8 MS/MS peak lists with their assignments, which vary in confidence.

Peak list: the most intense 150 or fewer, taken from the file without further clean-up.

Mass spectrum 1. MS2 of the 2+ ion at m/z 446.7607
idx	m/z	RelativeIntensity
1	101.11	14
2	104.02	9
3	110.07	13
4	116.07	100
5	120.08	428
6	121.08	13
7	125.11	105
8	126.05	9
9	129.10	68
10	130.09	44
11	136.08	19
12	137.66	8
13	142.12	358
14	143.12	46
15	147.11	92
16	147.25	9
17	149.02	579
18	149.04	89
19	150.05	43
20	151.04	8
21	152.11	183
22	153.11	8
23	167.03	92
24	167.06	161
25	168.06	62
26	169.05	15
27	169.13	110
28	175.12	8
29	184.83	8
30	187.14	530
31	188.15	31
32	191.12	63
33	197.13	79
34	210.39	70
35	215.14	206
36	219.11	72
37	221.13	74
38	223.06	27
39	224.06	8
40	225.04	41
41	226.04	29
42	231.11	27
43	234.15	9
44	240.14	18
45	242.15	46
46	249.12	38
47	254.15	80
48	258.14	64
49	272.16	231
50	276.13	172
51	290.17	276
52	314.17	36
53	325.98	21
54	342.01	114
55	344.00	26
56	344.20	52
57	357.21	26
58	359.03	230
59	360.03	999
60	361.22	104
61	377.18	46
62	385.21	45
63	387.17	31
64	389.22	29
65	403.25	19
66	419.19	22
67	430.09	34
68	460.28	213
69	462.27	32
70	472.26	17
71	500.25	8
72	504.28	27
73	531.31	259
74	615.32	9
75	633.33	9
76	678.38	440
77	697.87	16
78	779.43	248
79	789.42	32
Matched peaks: 147.11: y1 +K; 290.17: y2 +E(+14.02); 403.25: y3 +I; 460.28: y4 +G; 531.31: y5 +A; 678.38: y6 +F; 779.43: y7 +T; 215.14: b2 +LT; 129.10: y1-H2O; 130.09: y1-NH3; 272.16: y2-H2O; 197.13: b2-H2O; 344.20: b3-H2O; 472.26: b5-H2O; 187.14: a2; 242.15: int. AGI; 276.13: int. FAG; 314.17: int. GIE(+14.02); 377.18: int. TFAG; 385.21: int. AGIE(+14.02); 389.22: int. FAGI; 101.11: K immonium; 120.08: F immonium; 121.08: F immonium isotope; 188.15: a2 isotope
Rank 1: LTFAGIE(+14.02)K [strong]

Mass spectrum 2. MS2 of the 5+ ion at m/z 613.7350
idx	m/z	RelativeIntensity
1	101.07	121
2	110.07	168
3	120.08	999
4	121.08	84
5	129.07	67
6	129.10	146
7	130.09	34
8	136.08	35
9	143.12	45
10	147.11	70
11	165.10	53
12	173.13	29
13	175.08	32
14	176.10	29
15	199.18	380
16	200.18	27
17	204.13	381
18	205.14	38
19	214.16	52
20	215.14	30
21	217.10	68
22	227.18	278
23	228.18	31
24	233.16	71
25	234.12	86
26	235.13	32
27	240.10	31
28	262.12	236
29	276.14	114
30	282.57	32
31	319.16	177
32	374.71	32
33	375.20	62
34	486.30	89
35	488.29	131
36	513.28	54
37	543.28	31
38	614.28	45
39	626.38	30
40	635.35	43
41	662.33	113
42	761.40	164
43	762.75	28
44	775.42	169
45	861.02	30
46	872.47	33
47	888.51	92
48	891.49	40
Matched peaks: 147.11: y1 +K; 204.13: y2 +G; 319.16: y3 +N(+0.98); 662.33: y6 +TIE; 775.42: y7 +I; 888.51: y8 +L; 513.28: y9²⁺ +H; 227.18: b2 +IL; 488.29: b4 +FN; 635.35: b5 +F; 891.49: b7 +QQ; 129.10: y1-H2O; 130.09: y1-NH3; 543.28: y5-H2O; 199.18: a2; 215.14: int. IT; 234.12: int. FN-CO; 262.12: int. FN; 276.14: int. FQ; 375.20: int. LFN; 101.07: Q immonium; 110.07: H immonium; 120.08: F immonium; 121.08: F immonium isotope; 200.18: a2 isotope; 205.14: y2 isotope; 228.18: b2 isotope; 235.13: int. FN-CO isotope
Rank 1: ILFNFQQLLSQHKEELAHLITIEN(+0.98)GK [strong]

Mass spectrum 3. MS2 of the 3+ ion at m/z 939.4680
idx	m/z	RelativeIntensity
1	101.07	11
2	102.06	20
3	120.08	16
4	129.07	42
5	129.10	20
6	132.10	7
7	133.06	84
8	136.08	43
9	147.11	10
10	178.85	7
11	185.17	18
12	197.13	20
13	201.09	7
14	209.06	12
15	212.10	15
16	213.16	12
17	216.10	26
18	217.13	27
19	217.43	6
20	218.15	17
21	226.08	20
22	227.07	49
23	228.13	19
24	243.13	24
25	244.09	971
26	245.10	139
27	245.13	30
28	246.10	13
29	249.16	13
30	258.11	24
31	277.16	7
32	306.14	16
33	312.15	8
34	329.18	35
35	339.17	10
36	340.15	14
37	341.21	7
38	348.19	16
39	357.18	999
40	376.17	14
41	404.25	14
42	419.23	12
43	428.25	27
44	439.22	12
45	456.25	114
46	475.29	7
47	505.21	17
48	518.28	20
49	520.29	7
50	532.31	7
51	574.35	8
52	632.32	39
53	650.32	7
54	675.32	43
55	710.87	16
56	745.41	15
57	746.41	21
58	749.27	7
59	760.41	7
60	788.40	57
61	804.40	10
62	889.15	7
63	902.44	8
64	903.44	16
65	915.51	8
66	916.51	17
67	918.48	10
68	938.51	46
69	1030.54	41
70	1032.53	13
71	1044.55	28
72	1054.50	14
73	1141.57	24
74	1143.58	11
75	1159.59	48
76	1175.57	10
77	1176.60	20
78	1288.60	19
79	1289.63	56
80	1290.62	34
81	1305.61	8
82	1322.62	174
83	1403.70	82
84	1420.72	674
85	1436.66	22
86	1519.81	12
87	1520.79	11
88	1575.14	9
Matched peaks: 147.11: y1 +K; 218.15: y2 +A; 404.25: y4 +SV; 475.29: y5 +A; 574.35: y6 +V; 804.40: y8 +DD; 1054.50: y10 +SY; 1322.62: y13 +PGN; 1436.66: y14 +N; 129.07: b2 +GA; 258.11: b3 +E; 129.10: y1-H2O; 1305.61: y13-NH3; 1032.53: y20-NH3²⁺; 101.07: a2; 102.06: E immonium; 120.08: F immonium; 136.08: Y immonium
Rank 1: GAEFDTLLAAYIINPGNSYDDVASVAK picked at isotope +2 [strong]

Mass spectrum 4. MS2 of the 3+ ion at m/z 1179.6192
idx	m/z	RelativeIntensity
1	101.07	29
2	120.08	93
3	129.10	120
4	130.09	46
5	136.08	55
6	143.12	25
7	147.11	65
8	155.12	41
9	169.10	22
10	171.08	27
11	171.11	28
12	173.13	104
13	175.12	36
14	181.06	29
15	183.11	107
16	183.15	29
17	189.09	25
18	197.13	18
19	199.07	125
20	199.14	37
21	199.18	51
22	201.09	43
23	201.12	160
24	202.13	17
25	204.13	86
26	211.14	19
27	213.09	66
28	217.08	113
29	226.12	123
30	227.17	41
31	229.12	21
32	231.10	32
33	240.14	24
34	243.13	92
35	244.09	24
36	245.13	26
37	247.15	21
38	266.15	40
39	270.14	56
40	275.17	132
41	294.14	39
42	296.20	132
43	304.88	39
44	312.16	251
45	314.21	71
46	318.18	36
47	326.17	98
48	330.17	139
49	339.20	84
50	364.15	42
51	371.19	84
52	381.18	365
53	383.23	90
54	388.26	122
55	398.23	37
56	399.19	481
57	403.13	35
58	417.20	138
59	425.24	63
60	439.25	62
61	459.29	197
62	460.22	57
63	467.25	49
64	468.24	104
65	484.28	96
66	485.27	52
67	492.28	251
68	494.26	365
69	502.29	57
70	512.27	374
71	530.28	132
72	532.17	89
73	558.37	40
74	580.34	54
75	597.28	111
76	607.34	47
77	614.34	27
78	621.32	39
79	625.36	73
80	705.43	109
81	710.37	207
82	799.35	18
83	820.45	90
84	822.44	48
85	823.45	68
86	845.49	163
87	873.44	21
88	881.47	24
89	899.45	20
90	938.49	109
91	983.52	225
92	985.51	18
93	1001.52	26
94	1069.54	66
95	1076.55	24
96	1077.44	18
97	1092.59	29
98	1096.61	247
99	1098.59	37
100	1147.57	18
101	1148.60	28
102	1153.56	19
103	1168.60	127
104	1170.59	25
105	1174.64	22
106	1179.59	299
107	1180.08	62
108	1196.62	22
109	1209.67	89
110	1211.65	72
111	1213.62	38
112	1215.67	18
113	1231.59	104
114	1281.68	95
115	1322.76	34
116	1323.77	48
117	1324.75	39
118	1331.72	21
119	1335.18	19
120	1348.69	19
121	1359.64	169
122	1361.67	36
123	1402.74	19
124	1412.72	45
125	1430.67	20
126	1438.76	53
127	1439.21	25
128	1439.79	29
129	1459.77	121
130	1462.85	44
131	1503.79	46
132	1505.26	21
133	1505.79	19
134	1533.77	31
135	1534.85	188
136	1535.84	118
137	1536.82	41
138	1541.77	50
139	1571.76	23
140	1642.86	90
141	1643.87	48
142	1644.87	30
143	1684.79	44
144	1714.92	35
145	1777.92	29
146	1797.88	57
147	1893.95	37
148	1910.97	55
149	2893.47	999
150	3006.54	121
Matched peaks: 147.11: y1 +K; 204.13: y2 +G; 275.17: y3 +A; 388.26: y4 +L; 459.29: y5 +A; 558.37: y6 +V; 705.43: y7 +F; 820.45: y8 +D; 983.52: y9 +Y; 1096.61: y10 +I; 1209.67: y11 +I; 1322.76: y12 +L; 1534.85: y14 +PD; 1777.92: y16 +DQ; 1213.62: y21²⁺; 2893.47: y25; 3006.54: y26 +L; 1503.79: y26²⁺; 217.08: b2 +ES; 330.17: b3 +L; 417.20: b4 +S; 530.28: b5 +I; 822.44: b14²⁺; 1001.52: b17²⁺ +DDQ; 129.10: y1-H2O; 130.09: y1-NH3; 823.45: y15-NH3²⁺; 199.07: b2-H2O; 312.16: b3-H2O; 399.19: b4-H2O; 512.27: b5-H2O; 625.36: b6-H2O; 1092.59: b10-H2O; 189.09: a2; 502.29: a5; 143.12: int. VA-CO; 171.11: int. VA; 173.13: int. SL-CO; 183.11: int. SL-H2O; 183.15: int. LP-CO; 199.18: int. IL-CO; 201.12: int. SL; 211.14: int. LP; 213.09: int. PD; 226.12: int. PQ; 227.17: int. IL; 229.12: int. DL; 243.13: int. LE; 244.09: int. DQ; 247.15: int. FV; 296.20: int. LSI-H2O; 314.21: int. LSI; 318.18: int. FVA; 326.17: int. PDL; 339.20: int. LPQ; 371.19: int. QLE; 439.25: int. PDLI; 468.24: int. PQLE; 710.37: int. PQLEEL; 101.07: Q immonium; 120.08: F immonium; 136.08: Y immonium; 202.13: int. SL isotope; 1535.84: y14 isotope
Rank 1: ESLSILPQLEELYKDDQPDLIIYDFVALAGK picked at isotope +1 [very strong]

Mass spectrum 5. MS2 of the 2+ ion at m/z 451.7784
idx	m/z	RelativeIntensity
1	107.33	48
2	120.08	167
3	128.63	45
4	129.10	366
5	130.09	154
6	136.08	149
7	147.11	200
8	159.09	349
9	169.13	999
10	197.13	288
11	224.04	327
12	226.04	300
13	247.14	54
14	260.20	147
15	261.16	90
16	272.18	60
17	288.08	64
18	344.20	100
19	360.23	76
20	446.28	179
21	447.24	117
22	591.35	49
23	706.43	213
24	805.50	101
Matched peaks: 147.11: y1 +K; 260.20: y2 +L; 446.28: y3 +W; 706.43: y5 +FL; 805.50: y6 +V; 197.13: b2 +PV; 344.20: b3 +F; 129.10: y1-H2O; 130.09: y1-NH3; 169.13: a2; 247.14: int. VF; 261.16: int. FL; 360.23: int. VFL; 447.24: int. FLW; 120.08: F immonium; 159.09: W immonium
Rank 1: PVFLWLK [strong]

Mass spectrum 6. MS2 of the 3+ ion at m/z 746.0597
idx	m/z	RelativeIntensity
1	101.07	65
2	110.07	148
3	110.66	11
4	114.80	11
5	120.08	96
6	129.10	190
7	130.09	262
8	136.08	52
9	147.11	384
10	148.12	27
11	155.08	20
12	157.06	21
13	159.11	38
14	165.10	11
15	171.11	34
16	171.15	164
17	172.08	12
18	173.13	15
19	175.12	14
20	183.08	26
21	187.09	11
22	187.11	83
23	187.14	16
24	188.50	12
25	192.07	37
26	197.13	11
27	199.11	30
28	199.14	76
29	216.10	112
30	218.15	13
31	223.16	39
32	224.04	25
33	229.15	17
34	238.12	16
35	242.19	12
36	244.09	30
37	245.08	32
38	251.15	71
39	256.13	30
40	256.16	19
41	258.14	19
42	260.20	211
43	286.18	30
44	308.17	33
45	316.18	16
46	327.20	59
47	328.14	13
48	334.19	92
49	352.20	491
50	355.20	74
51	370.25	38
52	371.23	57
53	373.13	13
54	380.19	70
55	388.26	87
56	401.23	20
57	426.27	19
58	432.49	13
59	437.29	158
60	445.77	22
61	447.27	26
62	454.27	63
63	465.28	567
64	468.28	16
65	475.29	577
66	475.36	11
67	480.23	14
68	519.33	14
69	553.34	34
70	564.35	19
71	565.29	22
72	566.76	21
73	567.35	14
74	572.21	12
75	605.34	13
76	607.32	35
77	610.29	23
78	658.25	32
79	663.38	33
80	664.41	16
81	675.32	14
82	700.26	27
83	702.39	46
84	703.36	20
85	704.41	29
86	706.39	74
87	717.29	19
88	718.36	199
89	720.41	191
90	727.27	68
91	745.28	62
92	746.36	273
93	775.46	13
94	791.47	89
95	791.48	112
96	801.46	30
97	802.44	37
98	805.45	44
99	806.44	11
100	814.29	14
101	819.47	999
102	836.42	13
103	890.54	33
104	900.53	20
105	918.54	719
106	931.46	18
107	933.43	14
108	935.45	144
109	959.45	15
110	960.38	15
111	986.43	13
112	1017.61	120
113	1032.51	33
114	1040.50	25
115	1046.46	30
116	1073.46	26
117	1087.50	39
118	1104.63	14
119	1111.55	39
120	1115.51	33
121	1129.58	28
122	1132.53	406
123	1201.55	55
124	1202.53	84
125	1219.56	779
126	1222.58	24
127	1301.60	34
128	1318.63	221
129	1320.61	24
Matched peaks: 147.11: y1 +K; 260.20: y2 +I; 388.26: y3 +Q; 475.29: y4 +S; 1132.53: y9; 1219.56: y10 +S; 610.29: y10²⁺; 1318.63: y11 +V; 352.20: b3 +LTH; 465.28: b4 +L; 663.38: b6 +PT; 720.41: b7 +G; 819.47: b8 +V; 918.54: b9 +V; 1017.61: b10 +V; 1104.63: b11 +S; 129.10: y1-H2O; 130.09: y1-NH3; 242.19: y2-H2O; 370.25: y3-H2O; 371.23: y3-NH3; 1115.51: y9-NH3; 1201.55: y10-H2O; 1202.53: y10-NH3; 1301.60: y11-NH3; 197.13: b2-H2O; 334.19: b3-H2O; 447.27: b4-H2O; 801.46: b8-H2O; 401.23: b8-H2O²⁺; 900.53: b9-H2O; 187.14: a2; 437.29: a4; 791.48: a8; 890.54: a9; 159.11: int. VS-CO; 171.11: int. PT-CO; 171.15: int. VV-CO; 187.11: int. VS; 199.11: int. PT; 199.14: int. VV; 216.10: int. SQ; 223.16: int. HL-CO; 238.12: int. PTG-H2O; 245.08: int. DE; 251.15: int. HL; 256.13: int. PTG; 256.16: int. GVV; 258.14: int. EK; 286.18: int. VVS; 355.20: int. PTGV; 454.27: int. PTGVV; 553.34: int. PTGVVV; 101.07: Q immonium; 110.07: H immonium; 148.12: y1 isotope
Rank 1: LTHLPTGVVVSC[+71.0371]Q[-17.0265]DEKSQIK [very weak]

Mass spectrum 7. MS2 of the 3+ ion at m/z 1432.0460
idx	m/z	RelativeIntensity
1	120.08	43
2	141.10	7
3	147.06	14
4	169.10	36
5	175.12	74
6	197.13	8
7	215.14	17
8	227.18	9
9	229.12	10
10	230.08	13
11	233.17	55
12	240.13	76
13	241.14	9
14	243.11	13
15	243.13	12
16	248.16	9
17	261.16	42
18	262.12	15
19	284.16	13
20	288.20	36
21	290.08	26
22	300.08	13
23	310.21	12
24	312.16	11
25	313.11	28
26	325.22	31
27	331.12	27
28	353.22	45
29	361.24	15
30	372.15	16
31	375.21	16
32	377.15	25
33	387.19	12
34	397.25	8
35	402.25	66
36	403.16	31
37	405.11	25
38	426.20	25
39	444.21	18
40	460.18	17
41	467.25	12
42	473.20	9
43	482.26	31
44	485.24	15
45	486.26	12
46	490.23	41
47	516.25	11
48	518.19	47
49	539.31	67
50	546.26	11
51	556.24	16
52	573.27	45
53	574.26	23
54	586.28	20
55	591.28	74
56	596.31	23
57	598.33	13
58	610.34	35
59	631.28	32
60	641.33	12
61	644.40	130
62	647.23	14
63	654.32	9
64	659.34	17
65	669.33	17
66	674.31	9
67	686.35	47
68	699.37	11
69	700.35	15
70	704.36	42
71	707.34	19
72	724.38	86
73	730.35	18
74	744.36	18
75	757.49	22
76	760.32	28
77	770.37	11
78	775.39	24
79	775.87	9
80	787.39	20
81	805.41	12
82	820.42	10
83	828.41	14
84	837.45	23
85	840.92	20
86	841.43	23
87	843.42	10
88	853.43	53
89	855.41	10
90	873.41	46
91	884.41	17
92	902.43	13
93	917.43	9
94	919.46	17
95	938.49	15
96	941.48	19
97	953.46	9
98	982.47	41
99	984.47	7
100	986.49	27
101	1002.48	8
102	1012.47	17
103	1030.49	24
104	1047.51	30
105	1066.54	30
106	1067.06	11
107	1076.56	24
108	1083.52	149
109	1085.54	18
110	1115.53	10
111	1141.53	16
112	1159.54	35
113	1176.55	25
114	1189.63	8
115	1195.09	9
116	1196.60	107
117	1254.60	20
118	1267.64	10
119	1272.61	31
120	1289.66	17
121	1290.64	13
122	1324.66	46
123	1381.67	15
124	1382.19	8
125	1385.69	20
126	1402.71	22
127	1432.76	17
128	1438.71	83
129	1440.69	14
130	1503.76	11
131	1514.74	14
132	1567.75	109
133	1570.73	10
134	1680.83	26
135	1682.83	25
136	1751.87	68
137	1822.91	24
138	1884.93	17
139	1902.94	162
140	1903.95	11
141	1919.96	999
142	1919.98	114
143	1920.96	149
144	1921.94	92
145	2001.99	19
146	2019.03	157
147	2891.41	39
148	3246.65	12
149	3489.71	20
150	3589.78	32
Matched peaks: 175.12: y1 +R; 288.20: y2 +I; 402.25: y3 +N; 539.31: y4 +H; 610.34: y5 +A; 724.38: y6 +N; 853.43: y7 +E; 982.47: y8 +E; 1083.52: y9 +T; 1196.60: y10 +I; 1324.66: y11 +Q; 1438.71: y12 +N; 1567.75: y13 +E; 1680.83: y14 +I; 840.92: y14²⁺; 1751.87: y15 +A; 1822.91: y16 +A; 1919.96: y17 +P; 2019.03: y18 +V; 1267.64: y22²⁺; 2891.41: y25 +ELD; 3246.65: y28 +ELL; 3589.78: y31 +TNQ; 261.16: b2 +LF; 375.21: b3 +N; 490.23: b4 +D; 591.28: b5 +T; 704.36: b6 +I; 805.41: b7 +T; 919.46: b8 +N; 1047.51: b9 +Q; 1176.55: b10 +E; 1289.66: b11 +L; 1402.71: b12 +L; 654.32: y11-NH3²⁺; 775.87: y13-NH3²⁺; 1902.94: y17-NH3; 2001.99: y18-NH3; 473.20: b4-NH3; 573.27: b5-H2O; 574.26: b5-NH3; 686.35: b6-H2O; 902.43: b8-NH3; 1030.49: b9-NH3; 1159.54: b10-NH3; 1272.61: b11-NH3; 1385.69: b12-NH3; 1514.74: b13-NH3; 233.17: a2; 141.10: int. PA-CO; 169.10: int. PA; 197.13: int. VP; 215.14: int. TI; 227.18: int. LL; 229.12: int. LD; 230.08: int. ND; 240.13: int. PAA; 243.11: int. NQ; 243.13: int. EL; 262.12: int. FN; 290.08: int. DC[+71.0371]; 310.21: int. LVP; 313.11: int. NDT-H2O; 331.12: int. NDT; 353.22: int. PAAI; 372.15: int. NQE; 377.15: int. FND; 403.16: int. LDC[+71.0371]; 405.11: int. DC[+71.0371]D; 444.21: int. NDTI; 482.26: int. PAAIE; 485.24: int. NQEL; 516.25: int. C[+71.0371]DIL; 518.19: int. LDC[+71.0371]D; 596.31: int. PAAIEN; 120.08: F immonium; 241.14: int. PAA isotope; 841.43: y14²⁺ isotope; 1903.95: y17-NH3 isotope; 1920.96: y17 isotope
Rank 1: LFNDTITNQELLELDC[+71.0371]DILVPAAIENQITEENAHNIR picked at isotope +1 [strong]

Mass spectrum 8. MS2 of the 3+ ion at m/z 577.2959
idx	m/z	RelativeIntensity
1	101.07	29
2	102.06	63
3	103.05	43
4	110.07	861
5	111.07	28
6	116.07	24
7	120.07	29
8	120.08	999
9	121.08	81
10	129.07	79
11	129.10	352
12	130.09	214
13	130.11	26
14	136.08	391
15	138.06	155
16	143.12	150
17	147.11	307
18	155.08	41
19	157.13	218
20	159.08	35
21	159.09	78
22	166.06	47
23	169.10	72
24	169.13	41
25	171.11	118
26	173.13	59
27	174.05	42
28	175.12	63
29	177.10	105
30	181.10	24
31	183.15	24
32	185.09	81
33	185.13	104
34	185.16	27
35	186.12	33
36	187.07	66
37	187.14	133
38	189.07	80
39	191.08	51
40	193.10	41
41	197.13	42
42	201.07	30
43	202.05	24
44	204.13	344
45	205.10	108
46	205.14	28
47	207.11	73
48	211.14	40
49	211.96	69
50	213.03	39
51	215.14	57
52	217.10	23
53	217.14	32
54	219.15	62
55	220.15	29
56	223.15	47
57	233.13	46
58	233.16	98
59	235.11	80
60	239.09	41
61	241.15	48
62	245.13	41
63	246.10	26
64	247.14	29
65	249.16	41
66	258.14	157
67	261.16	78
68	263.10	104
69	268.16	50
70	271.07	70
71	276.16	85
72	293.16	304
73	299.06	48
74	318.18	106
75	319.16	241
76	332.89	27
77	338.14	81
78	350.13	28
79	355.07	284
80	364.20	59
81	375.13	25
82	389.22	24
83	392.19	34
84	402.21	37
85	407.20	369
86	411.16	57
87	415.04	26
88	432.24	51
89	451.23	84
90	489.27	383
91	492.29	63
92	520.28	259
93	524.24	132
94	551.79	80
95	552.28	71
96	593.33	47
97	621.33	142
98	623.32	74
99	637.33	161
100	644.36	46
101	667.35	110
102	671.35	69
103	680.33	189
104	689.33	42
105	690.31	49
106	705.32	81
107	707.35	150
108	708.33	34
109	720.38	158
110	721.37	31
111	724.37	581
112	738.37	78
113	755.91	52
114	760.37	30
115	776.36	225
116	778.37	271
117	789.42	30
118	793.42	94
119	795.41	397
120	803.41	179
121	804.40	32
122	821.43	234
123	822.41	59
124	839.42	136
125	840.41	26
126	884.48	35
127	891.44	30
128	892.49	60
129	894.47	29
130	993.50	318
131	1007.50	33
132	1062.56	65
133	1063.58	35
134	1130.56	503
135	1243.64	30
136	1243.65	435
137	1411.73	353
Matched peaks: 147.11: y1 +K; 204.13: y2 +G; 319.16: y3 +D; 432.24: y4 +I; 489.27: y5 +G; 778.37: y7 +AW(+31.99); 891.44: y8 +I; 411.16: b4; 524.24: b5 +L; 637.33: b6 +L; 738.37: b7 +T; 839.42: b8 +T; 1411.73: b13; 129.10: y1-H2O; 130.09: y1-NH3; 186.12: y2-H2O; 689.33: y6-H2O; 690.31: y6-NH3; 760.37: y7-H2O; 821.43: b8-H2O; 102.06: E immonium; 110.07: H immonium; 159.09: W immonium; 111.07: H immonium isotope; 130.11: y1-H2O isotope; 205.14: y2 isotope
Rank 1: SEHGLLTTIAW(+31.99)GIDGK [strong]

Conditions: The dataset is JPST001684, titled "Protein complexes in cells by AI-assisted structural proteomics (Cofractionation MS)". The sample was prepared from Bacillus subtilis subsp. subtilis str. 168. Protease used: trypsin. Analysis was carried out on Q Exactive.